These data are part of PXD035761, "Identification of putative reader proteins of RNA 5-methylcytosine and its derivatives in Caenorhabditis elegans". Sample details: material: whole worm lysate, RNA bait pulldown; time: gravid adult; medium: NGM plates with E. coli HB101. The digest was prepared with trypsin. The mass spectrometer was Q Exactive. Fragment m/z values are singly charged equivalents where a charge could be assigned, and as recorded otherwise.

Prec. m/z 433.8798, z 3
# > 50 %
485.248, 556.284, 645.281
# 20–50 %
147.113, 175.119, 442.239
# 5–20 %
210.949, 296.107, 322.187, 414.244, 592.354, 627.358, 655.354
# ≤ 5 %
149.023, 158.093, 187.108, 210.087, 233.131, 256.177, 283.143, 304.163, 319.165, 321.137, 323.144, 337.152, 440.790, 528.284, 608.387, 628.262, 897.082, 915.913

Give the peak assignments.
y1-17 at 158.093, y1 at 175.119, b2 at 256.177, y2 at 322.187, y4^2 at 323.144, a4 at 414.244, b4 at 442.239, y3 at 485.248, a5 at 528.284, b5 at 556.284, a6 at 627.358, y4 at 645.281, b6 at 655.354

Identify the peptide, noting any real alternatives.
- RVGENVC[+57.0215]YFR [almost certain]

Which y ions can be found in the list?
y1, y2, y3 and y4.